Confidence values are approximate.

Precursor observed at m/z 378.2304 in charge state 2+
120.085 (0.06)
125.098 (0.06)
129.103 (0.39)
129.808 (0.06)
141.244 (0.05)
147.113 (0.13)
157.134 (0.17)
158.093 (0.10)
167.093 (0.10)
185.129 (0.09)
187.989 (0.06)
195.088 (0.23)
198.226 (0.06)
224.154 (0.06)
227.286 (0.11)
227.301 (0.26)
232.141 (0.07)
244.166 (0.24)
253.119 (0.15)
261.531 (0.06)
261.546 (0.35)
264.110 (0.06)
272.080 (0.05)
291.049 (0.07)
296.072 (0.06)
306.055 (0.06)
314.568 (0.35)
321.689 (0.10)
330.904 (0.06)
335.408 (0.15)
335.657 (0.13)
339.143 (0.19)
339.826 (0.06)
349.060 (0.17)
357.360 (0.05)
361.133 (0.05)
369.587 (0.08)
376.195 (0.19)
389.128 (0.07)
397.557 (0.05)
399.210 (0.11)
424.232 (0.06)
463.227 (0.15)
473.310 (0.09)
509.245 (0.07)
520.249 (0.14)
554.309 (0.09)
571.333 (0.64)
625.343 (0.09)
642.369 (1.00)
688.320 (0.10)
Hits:
* IAGNRPK 90%
Mass error: +1.7 ppm | Precursor neutral mass: 754.446 Da | Order not fixed by the main ion series: G3-R5
Fragment ions:
129.103,y1-H2O
147.113,y1
157.134,a2
185.129,b2
244.166,y2
321.689,y6++
399.210,internal-AGNR
554.309,y5-NH3
571.333,y5
625.343,y6-NH3
642.369,y6

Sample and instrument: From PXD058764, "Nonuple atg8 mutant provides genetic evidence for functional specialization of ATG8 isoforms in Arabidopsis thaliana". In terms of species, the sample is from Arabidopsis thaliana. Conditions of this sample: strain: Col-0; material: seedlings, 7-day-old; extract: streptavidin pull-down of biotinylated proteins, on-bead trypsin digest. The digestion used trypsin. The spectra come from Orbitrap Exploris 480, and fragmentation was by HCD.